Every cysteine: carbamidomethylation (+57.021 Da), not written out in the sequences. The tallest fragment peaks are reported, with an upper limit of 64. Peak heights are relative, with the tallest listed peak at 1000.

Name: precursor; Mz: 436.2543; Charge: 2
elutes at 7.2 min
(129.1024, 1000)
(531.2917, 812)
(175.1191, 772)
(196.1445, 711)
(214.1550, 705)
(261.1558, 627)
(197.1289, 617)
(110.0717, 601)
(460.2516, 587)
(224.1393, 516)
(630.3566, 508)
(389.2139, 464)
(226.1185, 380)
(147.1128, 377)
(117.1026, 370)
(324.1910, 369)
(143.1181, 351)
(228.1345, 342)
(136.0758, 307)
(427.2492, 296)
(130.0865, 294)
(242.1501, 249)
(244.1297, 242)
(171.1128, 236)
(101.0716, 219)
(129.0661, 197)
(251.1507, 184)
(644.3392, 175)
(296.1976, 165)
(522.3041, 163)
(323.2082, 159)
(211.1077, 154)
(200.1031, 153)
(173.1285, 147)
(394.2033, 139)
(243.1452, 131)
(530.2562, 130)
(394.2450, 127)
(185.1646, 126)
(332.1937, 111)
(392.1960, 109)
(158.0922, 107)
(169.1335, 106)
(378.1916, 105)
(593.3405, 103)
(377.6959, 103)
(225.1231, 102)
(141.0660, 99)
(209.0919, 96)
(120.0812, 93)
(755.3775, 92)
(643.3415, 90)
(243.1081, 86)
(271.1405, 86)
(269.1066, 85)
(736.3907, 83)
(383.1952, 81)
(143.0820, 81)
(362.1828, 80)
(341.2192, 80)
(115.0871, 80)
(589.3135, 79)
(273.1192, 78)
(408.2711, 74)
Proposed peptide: QLVAAGANK (firm, 99%)
Modified residues: none | Elemental formula: C37H66N12O12 | Error: +2.0 ppm | Share of listed intensity explained: 58% | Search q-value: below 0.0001 | Protein: Uncharacterized protein (CHLRE_11g482001v5, A0A2K3D8S7) | Residues: 1003-1011 | Organism: Chlamydomonas reinhardtii | Residues the ladder does not order: Q1-L2
Fragment ions:
mz,ion
101.0716,a1
115.0871,internal AA-CO
129.0661,internal AG
129.1024,y1-H2O
130.0865,y1-NH3
143.0820,internal AA
143.1181,internal VA-CO
147.1128,y1
171.1128,internal VA
200.1031,internal AAG
214.1550,a2
224.1393,b2-H2O
225.1231,b2-NH3
242.1501,b2
243.1081,internal GAN
243.1452,y2-H2O
244.1297,y2-NH3
261.1558,y2
271.1405,internal AAGA
323.2082,b3-H2O
324.1910,b3-NH3
332.1937,y3
341.2192,b3
389.2139,y4
394.2450,b4-H2O
427.2492,p-H2O++
460.2516,y5
522.3041,b6-H2O
531.2917,y6
593.3405,b7-H2O
630.3566,y7

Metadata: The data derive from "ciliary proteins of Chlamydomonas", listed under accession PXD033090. The biological material was derived from Chlamydomonas reinhardtii. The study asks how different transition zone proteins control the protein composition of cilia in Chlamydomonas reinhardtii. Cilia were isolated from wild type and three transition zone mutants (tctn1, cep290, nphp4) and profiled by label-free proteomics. Digestion: trypsin. Recorded with HCD fragmentation (instrument: Q Exactive HF).